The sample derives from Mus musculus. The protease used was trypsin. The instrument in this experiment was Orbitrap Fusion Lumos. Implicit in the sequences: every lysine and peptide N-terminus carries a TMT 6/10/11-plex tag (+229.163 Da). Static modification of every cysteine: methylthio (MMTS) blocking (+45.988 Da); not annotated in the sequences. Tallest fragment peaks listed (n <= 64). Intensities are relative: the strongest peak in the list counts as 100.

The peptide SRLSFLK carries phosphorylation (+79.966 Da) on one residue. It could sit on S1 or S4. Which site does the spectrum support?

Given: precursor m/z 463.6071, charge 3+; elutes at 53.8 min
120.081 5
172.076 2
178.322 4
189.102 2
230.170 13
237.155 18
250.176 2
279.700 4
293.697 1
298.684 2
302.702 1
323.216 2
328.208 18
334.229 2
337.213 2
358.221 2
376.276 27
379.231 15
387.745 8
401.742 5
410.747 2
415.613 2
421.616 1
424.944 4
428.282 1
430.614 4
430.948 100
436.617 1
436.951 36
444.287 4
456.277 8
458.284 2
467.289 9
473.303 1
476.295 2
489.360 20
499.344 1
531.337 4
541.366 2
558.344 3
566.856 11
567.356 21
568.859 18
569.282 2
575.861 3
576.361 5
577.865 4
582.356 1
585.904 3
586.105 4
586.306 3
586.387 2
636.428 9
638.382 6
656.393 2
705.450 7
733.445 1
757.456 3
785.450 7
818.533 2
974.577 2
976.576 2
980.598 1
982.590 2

It sits on S4: SRLS[Phospho]FLK. S4 accounts for b2 2+ at 237.155, b3 2+ at 293.697 and b3 at 586.387, which S1 cannot do.

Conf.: 95%
Marked peaks: 120.081: F immonium; 230.170: intact tag; 237.155: b2 2+; 293.697: b3 2+; 328.208: b4-H3PO4 2+; 376.276: y1; 401.742: b5-H3PO4 2+; 430.948: p-H3PO4 3+; 456.277: b2-NH3; 458.284: b6-H3PO4 2+; 473.303: b2; 489.360: y2; 586.387: b3; 636.428: y3; 705.450: y4-H3PO4; 818.533: y5-H3PO4